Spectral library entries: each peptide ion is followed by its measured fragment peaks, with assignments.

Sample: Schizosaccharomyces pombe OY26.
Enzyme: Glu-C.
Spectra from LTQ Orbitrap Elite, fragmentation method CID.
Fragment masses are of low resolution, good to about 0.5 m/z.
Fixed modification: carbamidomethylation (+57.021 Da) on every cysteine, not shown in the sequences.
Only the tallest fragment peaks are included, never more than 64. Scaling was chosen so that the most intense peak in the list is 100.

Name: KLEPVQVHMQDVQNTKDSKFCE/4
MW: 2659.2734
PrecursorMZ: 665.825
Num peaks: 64
308.06 11 y2
325.12 7
353.21 6 b3-H2O
354.17 5
371.21 5 b3
447.14 5
455.14 5 y3
466.49 6
518.19 5
528.37 6
546.25 14
565.08 4
584.27 5
599.59 4
611.28 5
617.67 5
620.43 12
623.30 17 y15^3+
629.23 9
670.39 6 y5
678.56 20 y11^2+
693.14 10
694.18 6
695.37 7 b6
699.03 6
702.84 6 b12^2+
732.21 8
736.06 11 y12^2+ or b19^3+
752.20 5
758.34 16
764.37 100 y19^3+
765.31 8
767.16 12 b13^2+
777.56 5
779.70 4
785.28 22 y6
786.34 7 y6 13C
791.62 8
794.50 8 b7
795.40 16
800.16 7
800.93 15
801.60 75
803.30 5
807.38 6
845.49 37
865.36 17 y14^2+ or b15-H2O^2+
866.23 12
866.99 6
913.35 10 y7
914.40 5
925.54 5
931.43 7 b8
933.95 19 y15^2+
934.67 9
935.43 12
983.66 13 y16^2+
984.84 8
1039.37 12 b18^2+
1047.77 12 y17^2+
1048.83 4
1128.43 5 y9
1145.83 14 y19^2+
1146.58 5
Reliability: confident, 99%

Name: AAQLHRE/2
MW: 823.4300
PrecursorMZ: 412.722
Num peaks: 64
129.04 2
143.03 6
197.11 2
200.30 4
259.71 4
268.19 5
268.89 2
271.12 15 b3
271.99 3
294.12 4
295.09 2
298.03 2
299.21 5
303.35 3
304.22 25 y2
305.16 3
313.14 3
318.06 3
322.12 3
323.99 7
324.99 6
330.10 3
332.48 7
333.11 100
333.89 6
339.24 19 b6^2+
340.00 3
341.83 15 y5^2+
347.06 3
348.26 12
349.11 3
350.99 3
356.15 3
359.80 5
362.25 2
363.40 2
367.04 4
368.05 4
369.09 3
370.16 6
371.03 2
372.15 3
376.04 9
377.20 44 y6^2+
377.93 5
378.92 5
380.26 2
381.06 3
382.20 5
382.96 6
384.28 5 b4
386.82 3
441.29 60 y3
442.28 12 y3 13C
493.34 4
521.24 7 b5
543.69 3
544.37 4
554.36 44 y4
555.34 11 y4 13C
665.37 6 y5-NH3
666.60 2
682.43 13 y5
683.43 4 y5 13C
Reliability: confident, 99%

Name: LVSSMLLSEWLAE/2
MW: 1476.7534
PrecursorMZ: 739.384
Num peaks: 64
300.22 7 b3
332.24 7 y3
401.41 6
403.21 25
411.34 9
429.68 6
466.43 6
488.10 6
497.28 6
500.40 5
510.53 6
511.54 8
514.52 14
516.45 47
518.27 36 y4 or b5
532.39 6
540.37 10
542.35 7
559.54 13
569.46 28
581.53 10
586.37 7
587.35 100
595.33 7
607.61 6
609.37 25
613.40 18 b6-H2O
622.51 8
624.65 10
625.49 10
626.47 18
627.51 18
629.51 7
630.38 11
631.44 29 b6
632.47 5 b6 13C
640.64 8
645.59 13
647.54 15 y5
657.13 8
665.52 8
666.19 23
670.54 11
671.73 6
694.42 12
698.36 9
699.51 11
700.50 8
703.57 7
711.62 8
744.48 88 b7
805.55 9
813.60 5 b8-H2O
831.58 23 b8
847.43 48 y7
942.58 9 b9-H2O or y8-H2O
960.61 35 y8 or b9
970.94 5
1091.71 7 y9
1146.62 23 b10
1178.56 8 y10
1241.96 6
1259.74 51 b11
1330.76 34 b12
Reliability: confident, 99%